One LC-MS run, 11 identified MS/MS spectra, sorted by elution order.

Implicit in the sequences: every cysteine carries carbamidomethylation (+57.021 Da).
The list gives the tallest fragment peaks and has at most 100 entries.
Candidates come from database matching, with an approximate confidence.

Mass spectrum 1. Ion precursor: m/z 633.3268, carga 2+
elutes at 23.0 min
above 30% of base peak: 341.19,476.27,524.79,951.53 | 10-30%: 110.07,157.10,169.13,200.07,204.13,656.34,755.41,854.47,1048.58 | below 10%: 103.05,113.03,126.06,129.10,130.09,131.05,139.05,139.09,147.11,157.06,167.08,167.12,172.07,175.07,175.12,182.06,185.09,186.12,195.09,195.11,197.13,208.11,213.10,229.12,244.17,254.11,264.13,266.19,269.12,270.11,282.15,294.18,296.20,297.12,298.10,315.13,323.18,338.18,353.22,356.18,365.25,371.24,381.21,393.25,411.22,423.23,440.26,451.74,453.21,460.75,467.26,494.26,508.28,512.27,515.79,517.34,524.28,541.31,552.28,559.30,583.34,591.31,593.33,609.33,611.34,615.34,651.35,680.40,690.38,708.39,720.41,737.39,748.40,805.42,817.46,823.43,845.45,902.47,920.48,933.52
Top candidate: (carb)-SSPPVVDTVHGK - near certain, 99%
PTMs: carbamylation on the N-terminus; Calculated mass: 1264.6412 Da; Error: -1.7 ppm; Intensity explained: 83%; Bond coverage: 11 of 11; Source protein: Liver carboxylesterase 1 (CES1, P23141)
Fragment assignments: 147.11 = y_1 | 204.13 = y_2 | 341.19 = y_3 | 440.26 = y_4 | 541.31 = y_5 | 656.34 = y_6 | 755.41 = y_7 | 854.47 = y_8 | 951.53 = y_9 | 476.27 = y_9++ | 1048.58 = y_10 | 524.79 = y_10++ | 131.05 = b_1 | 315.13 = b_3 | 129.10 = y_1-H2O | 130.09 = y_1-NH3 | 186.12 = y_2-H2O | 323.18 = y_3-H2O | 524.28 = y_5-NH3 | 737.39 = y_7-H2O | 933.52 = y_9-H2O | 467.26 = y_9-H2O++ | 515.79 = y_10-H2O++ | 559.30 = y_11-H2O++ | 200.07 = b_2-H2O | 297.12 = b_3-H2O | 103.05 = a_1 | 157.10 = internal SP-CO | 167.08 = internal SP-H2O | 167.12 = internal PP-CO | 169.13 = internal PV-CO | 185.09 = internal SP | 195.09 = internal HG | 195.11 = internal PP | 197.13 = internal PV | 264.13 = internal SPP-H2O | 282.15 = internal SPP | 294.18 = internal PPV | 296.20 = internal PVV | 338.18 = internal TVH | 381.21 = internal SPPV | 393.25 = internal PPVV | 411.22 = internal PVVD | 453.21 = internal DTVH | 508.28 = internal PPVVD | 512.27 = internal PVVDT | 609.33 = internal PPVVDT | 611.34 = internal PVVDTV | 110.07 = imm(H)

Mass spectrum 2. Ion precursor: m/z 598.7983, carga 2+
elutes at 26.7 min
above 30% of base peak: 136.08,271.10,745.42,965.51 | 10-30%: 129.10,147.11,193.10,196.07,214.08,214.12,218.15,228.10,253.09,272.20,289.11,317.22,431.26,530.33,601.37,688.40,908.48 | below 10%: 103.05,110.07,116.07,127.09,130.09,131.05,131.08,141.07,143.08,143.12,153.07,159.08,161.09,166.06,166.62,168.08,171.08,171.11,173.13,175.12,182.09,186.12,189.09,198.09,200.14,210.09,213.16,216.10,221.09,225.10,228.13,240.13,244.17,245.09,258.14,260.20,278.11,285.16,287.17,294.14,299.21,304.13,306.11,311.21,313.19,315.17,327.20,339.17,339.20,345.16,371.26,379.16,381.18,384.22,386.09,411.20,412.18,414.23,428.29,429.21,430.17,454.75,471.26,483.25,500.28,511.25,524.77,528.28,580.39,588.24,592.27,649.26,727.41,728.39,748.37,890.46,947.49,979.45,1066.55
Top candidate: (carb)-STGYGSAVNVAK - near certain, 99%
PTMs: carbamylation on the N-terminus; Calculated mass: 1195.5833 Da; Error: -1.1 ppm; Intensity explained: 71%; Bond coverage: 11 of 11
Fragment assignments: 147.11 = y_1 | 218.15 = y_2 | 317.22 = y_3 | 431.26 = y_4 | 530.33 = y_5 | 601.37 = y_6 | 688.40 = y_7 | 745.42 = y_8 | 908.48 = y_9 | 454.75 = y_9++ | 965.51 = y_10 | 483.25 = y_10++ | 1066.55 = y_11 | 131.05 = b_1 | 289.11 = b_3 | 979.45 = b_10 | 129.10 = y_1-H2O | 130.09 = y_1-NH3 | 200.14 = y_2-H2O | 299.21 = y_3-H2O | 414.23 = y_4-NH3 | 727.41 = y_8-H2O | 728.39 = y_8-NH3 | 947.49 = y_10-H2O | 524.77 = y_11-H2O++ | 214.08 = b_2-H2O | 271.10 = b_3-H2O | 649.26 = b_7-H2O | 103.05 = a_1 | 131.08 = internal TG-CO | 141.07 = internal TG-H2O | 143.12 = internal AV-CO | 159.08 = internal TG | 171.11 = internal AV | 186.12 = internal VN-CO | 193.10 = internal GY-CO | 198.09 = internal GSA-H2O | 214.12 = internal VN | 216.10 = internal GSA | 221.09 = internal GY | 240.13 = internal SAV-H2O | 258.14 = internal SAV | 278.11 = internal GYG | 285.16 = internal AVN | 313.19 = internal VNV | 315.17 = internal GSAV | 379.16 = internal TGYG | 384.22 = internal AVNV | 136.08 = imm(Y)

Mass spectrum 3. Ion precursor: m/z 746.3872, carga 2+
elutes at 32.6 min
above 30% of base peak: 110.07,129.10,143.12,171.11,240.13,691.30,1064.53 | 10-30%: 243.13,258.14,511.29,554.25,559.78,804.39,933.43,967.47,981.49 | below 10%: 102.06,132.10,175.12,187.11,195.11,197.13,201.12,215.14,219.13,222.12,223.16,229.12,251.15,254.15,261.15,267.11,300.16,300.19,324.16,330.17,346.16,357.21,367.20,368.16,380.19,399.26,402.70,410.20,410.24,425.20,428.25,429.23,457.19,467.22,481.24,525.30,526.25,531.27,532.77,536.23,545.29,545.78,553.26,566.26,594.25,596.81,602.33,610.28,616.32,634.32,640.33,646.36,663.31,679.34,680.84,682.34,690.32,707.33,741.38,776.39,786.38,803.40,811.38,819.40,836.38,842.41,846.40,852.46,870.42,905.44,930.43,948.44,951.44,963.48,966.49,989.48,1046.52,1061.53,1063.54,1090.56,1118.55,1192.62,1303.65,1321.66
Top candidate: AVEKPPQ(deam)TEHIEL - near certain, 99%
PTMs: deamidation on Q7; Calculated mass: 1490.7617 Da; Error: -1.2 ppm; Intensity explained: 69%; Bond coverage: 11 of 12; Source protein: Liver carboxylesterase 1 (CES1, P23141)
Fragment assignments: 132.10 = y_1 | 261.15 = y_2 | 511.29 = y_4 | 640.33 = y_5 | 741.38 = y_6 | 870.42 = y_7 | 967.47 = y_8 | 1064.53 = y_9 | 532.77 = y_9++ | 1192.62 = y_10 | 596.81 = y_10++ | 1321.66 = y_11 | 171.11 = b_2 | 300.16 = b_3 | 428.25 = b_4 | 525.30 = b_5 | 981.49 = b_9 | 1118.55 = b_10 | 559.78 = b_10++ | 616.32 = b_11++ | 680.84 = b_12++ | 243.13 = y_2-H2O | 1046.52 = y_9-H2O | 1303.65 = y_11-H2O | 410.24 = b_4-H2O | 367.20 = b_7-H2O++ | 963.48 = b_9-H2O | 143.12 = a_2 | 1090.56 = a_10 | 195.11 = internal PP | 201.12 = internal VE-CO | 223.16 = internal HI-CO | 229.12 = internal VE | 240.13 = internal EK-H2O | 251.15 = internal HI | 258.14 = internal EK | 267.11 = internal EH | 324.16 = internal PPQ(deam) | 357.21 = internal VEK | 368.16 = internal TEH | 380.19 = internal EHI | 425.20 = internal PPQ(deam)T | 457.19 = internal PQ(deam)TE | 481.24 = internal TEHI | 554.25 = internal PPQ(deam)TE | 594.25 = internal PQ(deam)TEH | 691.30 = internal PPQ(deam)TEH | 707.33 = internal PQ(deam)TEHI | 102.06 = imm(E) | 110.07 = imm(H)

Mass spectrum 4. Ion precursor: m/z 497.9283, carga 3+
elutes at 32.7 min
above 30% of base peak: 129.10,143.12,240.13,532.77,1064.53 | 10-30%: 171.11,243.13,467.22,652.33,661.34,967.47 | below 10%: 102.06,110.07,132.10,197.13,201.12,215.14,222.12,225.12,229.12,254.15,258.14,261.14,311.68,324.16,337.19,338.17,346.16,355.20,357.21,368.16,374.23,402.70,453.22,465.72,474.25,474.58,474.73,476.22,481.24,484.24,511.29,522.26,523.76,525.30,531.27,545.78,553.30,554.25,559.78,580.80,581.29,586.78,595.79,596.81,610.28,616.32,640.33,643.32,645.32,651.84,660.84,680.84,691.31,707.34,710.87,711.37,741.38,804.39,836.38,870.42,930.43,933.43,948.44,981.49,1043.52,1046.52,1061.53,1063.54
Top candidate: AVEKPPQ(deam)TEHIEL - near certain, 99%
PTMs: deamidation on Q7; Calculated mass: 1490.7617 Da; Error: +0.9 ppm; Intensity explained: 77%; Bond coverage: 12 of 12; Source protein: Liver carboxylesterase 1 (CES1, P23141)
Fragment assignments: 132.10 = y_1 | 261.14 = y_2 | 374.23 = y_3 | 511.29 = y_4 | 640.33 = y_5 | 741.38 = y_6 | 870.42 = y_7 | 967.47 = y_8 | 484.24 = y_8++ | 1064.53 = y_9 | 532.77 = y_9++ | 596.81 = y_10++ | 661.34 = y_11++ | 710.87 = y_12++ | 474.25 = y_12+++ | 171.11 = b_2 | 525.30 = b_5 | 311.68 = b_6++ | 981.49 = b_9 | 559.78 = b_10++ | 616.32 = b_11++ | 680.84 = b_12++ | 243.13 = y_2-H2O | 1046.52 = y_9-H2O | 523.76 = y_9-H2O++ | 652.33 = y_11-H2O++ | 254.15 = b_5-H2O++ | 143.12 = a_2 | 201.12 = internal VE-CO | 229.12 = internal VE | 240.13 = internal EK-H2O | 258.14 = internal EK | 324.16 = internal PPQ(deam) | 337.19 = internal EKP-H2O | 355.20 = internal EKP | 357.21 = internal VEK | 368.16 = internal TEH | 481.24 = internal TEHI | 554.25 = internal PPQ(deam)TE | 691.31 = internal PPQ(deam)TEH | 707.34 = internal PQ(deam)TEHI | 102.06 = imm(E) | 110.07 = imm(H) | 474.58 = y_12+++ 13C | 711.37 = y_12++ 13C

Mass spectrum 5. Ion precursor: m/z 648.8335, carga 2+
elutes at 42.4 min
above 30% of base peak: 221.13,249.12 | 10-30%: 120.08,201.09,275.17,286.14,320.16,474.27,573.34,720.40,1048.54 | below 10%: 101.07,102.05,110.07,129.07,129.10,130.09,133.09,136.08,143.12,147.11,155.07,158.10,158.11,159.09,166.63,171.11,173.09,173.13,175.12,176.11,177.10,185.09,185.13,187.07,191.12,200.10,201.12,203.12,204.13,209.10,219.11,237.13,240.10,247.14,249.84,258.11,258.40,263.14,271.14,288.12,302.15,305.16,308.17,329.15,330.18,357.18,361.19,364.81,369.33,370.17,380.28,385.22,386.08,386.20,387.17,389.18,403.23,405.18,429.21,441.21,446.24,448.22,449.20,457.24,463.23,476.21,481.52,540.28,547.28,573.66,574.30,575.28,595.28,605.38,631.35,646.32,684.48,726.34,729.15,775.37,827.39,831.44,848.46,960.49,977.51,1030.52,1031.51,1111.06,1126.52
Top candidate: TFAEQFVAQAGK - near certain, 99%
PTMs: none; Calculated mass: 1295.6510 Da; Error: +1.1 ppm; Intensity explained: 72%; Bond coverage: 10 of 11; Source protein: 11-beta-hydroxysteroid dehydrogenase 1 (HSD11B1, P28845)
Fragment assignments: 147.11 = y_1 | 204.13 = y_2 | 275.17 = y_3 | 403.23 = y_4 | 474.27 = y_5 | 573.34 = y_6 | 720.40 = y_7 | 848.46 = y_8 | 977.51 = y_9 | 1048.54 = y_10 | 249.12 = b_2 | 320.16 = b_3 | 449.20 = b_4 | 129.10 = y_1-H2O | 130.09 = y_1-NH3 | 385.22 = y_4-H2O | 386.20 = y_4-NH3 | 457.24 = y_5-NH3 | 831.44 = y_8-NH3 | 1030.52 = y_10-H2O | 1031.51 = y_10-NH3 | 302.15 = b_3-H2O | 221.13 = a_2 | 129.07 = internal AG | 143.12 = internal VA-CO | 171.11 = internal VA | 173.09 = internal AE-CO | 191.12 = internal FA-CO | 200.10 = internal AQ | 201.09 = internal AE | 219.11 = internal FA | 240.10 = internal EQ-H2O | 247.14 = internal FV | 258.11 = internal EQ | 271.14 = internal AQA | 329.15 = internal AEQ | 387.17 = internal EQF-H2O | 405.18 = internal EQF | 446.24 = internal QFVA | 476.21 = internal FAEQ | 101.07 = imm(Q) | 102.05 = imm(E) | 120.08 = imm(F)

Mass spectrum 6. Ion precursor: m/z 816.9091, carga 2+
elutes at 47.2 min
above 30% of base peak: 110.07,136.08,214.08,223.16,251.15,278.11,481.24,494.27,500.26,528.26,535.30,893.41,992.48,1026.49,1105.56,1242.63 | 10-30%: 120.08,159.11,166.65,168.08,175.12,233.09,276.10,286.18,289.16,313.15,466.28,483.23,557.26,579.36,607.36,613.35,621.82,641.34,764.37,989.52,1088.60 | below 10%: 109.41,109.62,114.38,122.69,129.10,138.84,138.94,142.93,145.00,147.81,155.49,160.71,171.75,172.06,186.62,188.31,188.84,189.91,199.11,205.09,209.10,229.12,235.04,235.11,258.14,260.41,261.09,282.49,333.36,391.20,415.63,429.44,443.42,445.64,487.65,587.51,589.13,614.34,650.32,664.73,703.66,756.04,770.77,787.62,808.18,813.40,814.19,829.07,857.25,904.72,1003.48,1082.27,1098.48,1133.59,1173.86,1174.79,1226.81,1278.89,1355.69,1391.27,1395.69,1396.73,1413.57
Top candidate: YNLHLVENDFVGGR - near certain, 99%
PTMs: none; Calculated mass: 1631.8056 Da; Error: -1.2 ppm; Intensity explained: 52%; Bond coverage: 10 of 13; Source protein: Plakophilin-2 (PKP2, Q99959)
Fragment assignments: 175.12 = y_1 | 289.16 = y_3 | 535.30 = y_5 | 650.32 = y_6 | 764.37 = y_7 | 893.41 = y_8 | 992.48 = y_9 | 1105.56 = y_10 | 1242.63 = y_11 | 621.82 = y_11++ | 1355.69 = y_12 | 278.11 = b_2 | 391.20 = b_3 | 528.26 = b_4 | 641.34 = b_5 | 261.09 = b_2-NH3 | 500.26 = a_4 | 613.35 = a_5 | 223.16 = internal LH-CO | 229.12 = internal VE | 251.15 = internal LH | 110.07 = imm(H) | 120.08 = imm(F) | 136.08 = imm(Y)

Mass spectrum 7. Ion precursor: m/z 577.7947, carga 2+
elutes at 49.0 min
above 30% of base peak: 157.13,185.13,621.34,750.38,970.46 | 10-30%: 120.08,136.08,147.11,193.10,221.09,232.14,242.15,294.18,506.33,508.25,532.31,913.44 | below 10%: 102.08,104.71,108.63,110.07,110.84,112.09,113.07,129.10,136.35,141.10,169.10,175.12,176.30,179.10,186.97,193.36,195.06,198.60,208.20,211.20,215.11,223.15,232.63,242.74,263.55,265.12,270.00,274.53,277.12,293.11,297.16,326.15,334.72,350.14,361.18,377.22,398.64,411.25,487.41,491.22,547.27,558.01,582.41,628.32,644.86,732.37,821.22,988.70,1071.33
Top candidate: ALGYELFEGR - near certain, 99%
PTMs: none; Calculated mass: 1153.5768 Da; Error: -1.7 ppm; Intensity explained: 75%; Bond coverage: 8 of 9
Fragment assignments: 175.12 = y_1 | 232.14 = y_2 | 361.18 = y_3 | 508.25 = y_4 | 621.34 = y_5 | 750.38 = y_6 | 913.44 = y_7 | 970.46 = y_8 | 185.13 = b_2 | 242.15 = b_3 | 215.11 = y_2-NH3 | 491.22 = y_4-NH3 | 732.37 = y_6-H2O | 157.13 = a_2 | 193.10 = internal GY-CO | 221.09 = internal GY | 265.12 = internal YE-CO | 277.12 = internal FE | 293.11 = internal YE | 350.14 = internal GYE | 112.09 = imm(R-NH3) | 120.08 = imm(F) | 136.08 = imm(Y)

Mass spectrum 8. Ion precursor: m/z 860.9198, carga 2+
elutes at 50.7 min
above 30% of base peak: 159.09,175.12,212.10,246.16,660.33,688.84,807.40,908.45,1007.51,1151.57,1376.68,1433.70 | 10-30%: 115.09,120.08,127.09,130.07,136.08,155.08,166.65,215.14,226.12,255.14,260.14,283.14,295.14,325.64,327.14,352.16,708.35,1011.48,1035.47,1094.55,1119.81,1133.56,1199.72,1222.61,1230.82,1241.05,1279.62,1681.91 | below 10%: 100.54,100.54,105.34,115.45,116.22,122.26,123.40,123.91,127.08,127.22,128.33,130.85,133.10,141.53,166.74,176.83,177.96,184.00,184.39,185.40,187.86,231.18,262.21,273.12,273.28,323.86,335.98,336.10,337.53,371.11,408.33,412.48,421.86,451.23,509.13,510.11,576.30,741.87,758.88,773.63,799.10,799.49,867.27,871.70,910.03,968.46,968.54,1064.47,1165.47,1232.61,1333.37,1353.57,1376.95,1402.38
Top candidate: WTGPGAGSVTFGELDAR - near certain, 99%
PTMs: none; Calculated mass: 1719.8216 Da; Error: +2.0 ppm; Intensity explained: 56%; Bond coverage: 12 of 16; Source protein: Long-chain fatty acid transport protein 5 (SLC27A5, Q9Y2P5)
Fragment assignments: 175.12 = y_1 | 246.16 = y_2 | 660.33 = y_6 | 807.40 = y_7 | 908.45 = y_8 | 1007.51 = y_9 | 1094.55 = y_10 | 1151.57 = y_11 | 1222.61 = y_12 | 1279.62 = y_13 | 1376.68 = y_14 | 688.84 = y_14++ | 1433.70 = y_15 | 1133.56 = y_11-H2O | 708.35 = y_15-H2O++ | 758.88 = y_16-H2O++ | 327.14 = b_3-H2O | 260.14 = a_2 | 127.09 = internal GP-CO | 155.08 = internal GP | 212.10 = internal GPG | 226.12 = internal PGA | 273.12 = internal GAGS | 283.14 = internal GPGA | 120.08 = imm(F) | 159.09 = imm(W)

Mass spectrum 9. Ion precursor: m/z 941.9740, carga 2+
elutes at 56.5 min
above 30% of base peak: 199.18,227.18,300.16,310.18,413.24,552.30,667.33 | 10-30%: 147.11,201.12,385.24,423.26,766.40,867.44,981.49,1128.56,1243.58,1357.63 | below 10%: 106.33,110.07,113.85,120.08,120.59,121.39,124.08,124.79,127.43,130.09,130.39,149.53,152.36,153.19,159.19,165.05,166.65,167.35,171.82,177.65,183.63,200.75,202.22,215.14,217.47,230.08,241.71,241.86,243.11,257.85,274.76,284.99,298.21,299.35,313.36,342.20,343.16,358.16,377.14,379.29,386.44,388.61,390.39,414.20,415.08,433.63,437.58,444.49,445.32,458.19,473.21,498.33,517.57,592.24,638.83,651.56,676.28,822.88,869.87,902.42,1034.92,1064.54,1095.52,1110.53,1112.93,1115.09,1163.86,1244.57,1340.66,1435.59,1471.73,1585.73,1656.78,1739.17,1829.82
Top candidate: LLADINDFNTVN(deam)EIYK - near certain, 99%
PTMs: deamidation on N12; Calculated mass: 1881.9360 Da; Error: -1.4 ppm; Intensity explained: 71%; Bond coverage: 14 of 15; Source protein: 2-iminobutanoate/2-iminopropanoate deaminase (RIDA, P52758)
Fragment assignments: 147.11 = y_1 | 310.18 = y_2 | 423.26 = y_3 | 552.30 = y_4 | 667.33 = y_5 | 766.40 = y_6 | 867.44 = y_7 | 981.49 = y_8 | 1128.56 = y_9 | 1243.58 = y_10 | 1357.63 = y_11 | 1585.73 = y_13 | 1656.78 = y_14 | 227.18 = b_2 | 298.21 = b_3 | 413.24 = b_4 | 130.09 = y_1-NH3 | 199.18 = a_2 | 385.24 = a_4 | 201.12 = internal TV | 230.08 = internal ND | 300.16 = internal LAD | 343.16 = internal DIN | 358.16 = internal N(deam)EI | 377.14 = internal NDF | 414.20 = internal ADIN | 458.19 = internal DIND | 120.08 = imm(F)

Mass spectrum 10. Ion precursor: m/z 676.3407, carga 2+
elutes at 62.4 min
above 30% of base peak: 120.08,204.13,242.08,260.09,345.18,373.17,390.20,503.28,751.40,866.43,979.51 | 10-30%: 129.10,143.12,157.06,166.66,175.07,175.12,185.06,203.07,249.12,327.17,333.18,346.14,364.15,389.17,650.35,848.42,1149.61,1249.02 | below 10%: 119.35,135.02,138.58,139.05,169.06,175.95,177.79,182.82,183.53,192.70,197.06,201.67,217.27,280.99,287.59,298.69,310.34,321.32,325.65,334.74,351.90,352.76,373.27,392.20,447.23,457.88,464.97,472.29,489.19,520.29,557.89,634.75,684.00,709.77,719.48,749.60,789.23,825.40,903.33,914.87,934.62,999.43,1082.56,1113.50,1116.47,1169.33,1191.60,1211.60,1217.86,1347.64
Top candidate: N(deam)SGLLDTFIGEGK - near certain, 99%
PTMs: deamidation on N1; Calculated mass: 1350.6667 Da; Error: +0.1 ppm; Intensity explained: 63%; Bond coverage: 10 of 12; Source protein: UTP--glucose-1-phosphate uridylyltransferase (UGP2, Q16851)
Fragment assignments: 204.13 = y_2 | 333.18 = y_3 | 390.20 = y_4 | 503.28 = y_5 | 650.35 = y_6 | 751.40 = y_7 | 866.43 = y_8 | 979.51 = y_9 | 1149.61 = y_11 | 203.07 = b_2 | 260.09 = b_3 | 373.17 = b_4 | 129.10 = y_1-H2O | 848.42 = y_8-H2O | 185.06 = b_2-H2O | 242.08 = b_3-H2O | 175.07 = a_2 | 345.18 = a_4 | 249.12 = internal TF | 346.14 = internal DTF-H2O | 364.15 = internal DTF | 447.23 = internal FIGE | 120.08 = imm(F)

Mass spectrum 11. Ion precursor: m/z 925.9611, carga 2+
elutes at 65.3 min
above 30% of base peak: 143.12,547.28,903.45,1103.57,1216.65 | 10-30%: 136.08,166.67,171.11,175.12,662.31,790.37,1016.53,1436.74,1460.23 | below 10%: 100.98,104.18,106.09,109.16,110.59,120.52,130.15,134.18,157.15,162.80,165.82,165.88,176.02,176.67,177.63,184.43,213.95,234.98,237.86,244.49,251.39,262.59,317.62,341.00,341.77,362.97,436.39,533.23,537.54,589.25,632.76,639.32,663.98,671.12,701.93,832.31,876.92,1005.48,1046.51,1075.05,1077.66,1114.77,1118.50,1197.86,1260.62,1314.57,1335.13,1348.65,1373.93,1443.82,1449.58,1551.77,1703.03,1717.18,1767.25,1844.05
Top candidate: GIQ(deam)DGYLSLLQDSGEVR - very likely, 90%; or GIQDGYLSLLQDSGEVR via the M+1 peak - long shot, 5%
A deamidated peptide is hard to tell from a heavier isotope of the unmodified one.
PTMs: deamidation on Q3; Calculated mass: 1849.9058 Da; Error: +1.0 ppm; Intensity explained: 47%; Bond coverage: 11 of 16; Source protein: Eukaryotic translation initiation factor 5A-1 (EIF5A, P63241)
Fragment assignments for the first candidate: 175.12 = y_1 | 547.28 = y_5 | 662.31 = y_6 | 790.37 = y_7 | 903.45 = y_8 | 1016.53 = y_9 | 1103.57 = y_10 | 1216.65 = y_11 | 1436.74 = y_13 | 1551.77 = y_14 | 171.11 = b_2 | 143.12 = a_2 | 136.08 = imm(Y)

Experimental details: Sample from Homo sapiens. The sample: clinical group: histologically normal; time: adult; material: liver; extract: basic reversed-phase peptide fractionation; method: basic reversed-phase fractionation, LTQ Orbitrap Velos; fraction: 25. For these spectra the fragmentation method was HCD.